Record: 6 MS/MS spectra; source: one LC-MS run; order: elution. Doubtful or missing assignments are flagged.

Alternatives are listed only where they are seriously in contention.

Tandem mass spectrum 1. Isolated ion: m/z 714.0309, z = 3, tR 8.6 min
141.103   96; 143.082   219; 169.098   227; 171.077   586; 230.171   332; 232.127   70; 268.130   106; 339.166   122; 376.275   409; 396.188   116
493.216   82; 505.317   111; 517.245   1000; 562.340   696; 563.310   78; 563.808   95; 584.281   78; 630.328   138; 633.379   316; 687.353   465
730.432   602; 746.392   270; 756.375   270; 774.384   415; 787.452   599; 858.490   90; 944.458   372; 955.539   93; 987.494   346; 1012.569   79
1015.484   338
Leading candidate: (+229.16)-DGDIGSP(+15.99)GAP(+15.99)GPAGPAGEK(+229.16) - moderate
Annotated peaks: b3 (517.245); y3 (562.340); y5 (730.432); y6 (787.452); int. P(+15.99)G (171.077); b5 (687.353); b6 (774.384); y1 (376.275); b8 (944.458); a9 (987.494); b9 (1015.484); intact tag (230.171); y4 (633.379); b6-H2O (756.375); a6 (746.392); int. PA (169.098); int. P(+15.99)G-CO (143.082); b4 (630.328); int. AP(+15.99)GP (339.166); int. P(+15.99)GPAG (396.188); y2 (505.317); int. P(+15.99)GP (268.130); int. PA-CO (141.103); y10++ 13C (563.808); y8 (955.539); y7 (858.490); y9 (1012.569); y10++ (563.310)

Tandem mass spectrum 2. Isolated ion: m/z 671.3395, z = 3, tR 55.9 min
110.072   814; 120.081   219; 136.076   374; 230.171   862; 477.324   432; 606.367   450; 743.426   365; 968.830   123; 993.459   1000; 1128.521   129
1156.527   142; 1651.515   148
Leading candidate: (+229.16)-PGMSFEDYIHETK(+229.16) - strong
Calculated mass: 2011.0127 Da | Explained intensity: 95% | From protein: Mucin-5B (muc2.1, A0AC58IXE6) | Species: Danio rerio
Annotated peaks: b7 (993.459); intact tag (230.171); immonium H (110.072); y3 (606.367); y2 (477.324); immonium Y (136.076); y4 (743.426); immonium F (120.081); b8 (1156.527); a8 (1128.521)

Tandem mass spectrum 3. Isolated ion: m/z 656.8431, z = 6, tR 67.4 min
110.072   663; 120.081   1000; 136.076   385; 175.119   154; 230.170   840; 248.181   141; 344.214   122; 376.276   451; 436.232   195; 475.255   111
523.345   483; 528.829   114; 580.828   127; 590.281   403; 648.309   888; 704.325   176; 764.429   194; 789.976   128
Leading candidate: (+229.16)-NMDNVK(+229.16)NTYAALSVMHSEK(+229.16)LHVDPDNFR via the M+3 peak - strong
Calculated mass: 3932.0282 Da | Explained intensity: 77% | From protein: Hemoglobin subunit beta-1 (ba1, Q90486) | Species: Danio rerio
Annotated peaks: immonium F (120.081); y5 (648.309); intact tag (230.170); immonium H (110.072); b3 (590.281); immonium Y (136.076); y3 (436.232); b4 (704.325); y1 (175.119); b6++ (580.828); b1 (344.214); b2 (475.255)

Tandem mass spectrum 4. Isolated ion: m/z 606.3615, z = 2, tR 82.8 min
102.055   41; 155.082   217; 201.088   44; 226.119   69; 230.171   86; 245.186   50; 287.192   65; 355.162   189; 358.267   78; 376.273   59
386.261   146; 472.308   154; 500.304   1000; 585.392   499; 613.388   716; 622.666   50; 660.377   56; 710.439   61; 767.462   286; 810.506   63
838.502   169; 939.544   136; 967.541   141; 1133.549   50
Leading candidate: (+229.16)-GVNLPGAELL - very strong
Calculated mass: 1210.7124 Da | Explained intensity: 95% | From protein: Pyruvate kinase (pklr, Q7SXK3) | Species: Danio rerio
Annotated peaks: b3 (500.304); b4 (613.388); a4 (585.392); b6 (767.462); int. PG (155.082); int. PGAE (355.162); b7 (838.502); a3 (472.308); b2 (386.261); b8 (967.541); a8 (939.544); intact tag (230.171); a2 (358.267); int. PGA (226.119); b1 (287.192); a7 (810.506); b5 (710.439); y2 (245.186); int. AE (201.088); immonium E (102.055)

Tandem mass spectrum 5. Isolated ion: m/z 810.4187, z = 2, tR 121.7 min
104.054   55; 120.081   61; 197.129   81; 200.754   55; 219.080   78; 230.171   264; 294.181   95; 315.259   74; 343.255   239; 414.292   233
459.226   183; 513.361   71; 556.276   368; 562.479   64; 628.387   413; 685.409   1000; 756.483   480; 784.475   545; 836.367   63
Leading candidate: (+229.16)-IAVDGVPPVFDMM - very strong
Calculated mass: 1618.8302 Da | Explained intensity: 96% | From protein: Cathepsin D (ctsd, Q8AWD9) | Species: Danio rerio
Annotated peaks: b5 (685.409); b6 (784.475); a6 (756.483); b4 (628.387); int. PPVFD (556.276); intact tag (230.171); b1 (343.255); b2 (414.292); int. PVFD (459.226); int. VPP (294.181); int. VP (197.129); a1 (315.259); b3 (513.361); y7 (836.367); immonium F (120.081); immonium M (104.054)

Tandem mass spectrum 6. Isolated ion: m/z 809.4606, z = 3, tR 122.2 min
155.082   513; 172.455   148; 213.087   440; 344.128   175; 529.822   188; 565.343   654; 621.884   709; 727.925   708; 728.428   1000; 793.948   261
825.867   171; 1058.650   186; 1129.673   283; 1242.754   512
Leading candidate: (+229.16)-K(+229.16)VEGWALPDMPGLITDIL - weak
Annotated peaks: b9++ 13C (728.428); b7++ (621.884); b9++ (727.925); b6++ (565.343); int. PG (155.082); b7 (1242.754); int. PD (213.087); b6 (1129.673); b5++ (529.822); b5 (1058.650); int. PDM (344.128)

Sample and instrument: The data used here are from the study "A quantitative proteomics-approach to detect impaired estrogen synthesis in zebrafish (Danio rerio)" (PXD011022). The sample was prepared from Danio rerio. Zebrafish were exposed for 21 days to the aromatase inhibitor fadrozole at 0, 0.1, 1 and 10 µg/L in a fish short-term reproduction assay to link aromatase inhibition with reproductive effects. Liver and gonad proteomes of each sex were quantified by TMT-6plex, with the dose groups and replicates pooled into one multiplexed run per tissue. The sample: material: liver; time: 21 days exposure. Proteolysis: trypsin. Instrument = Q Exactive.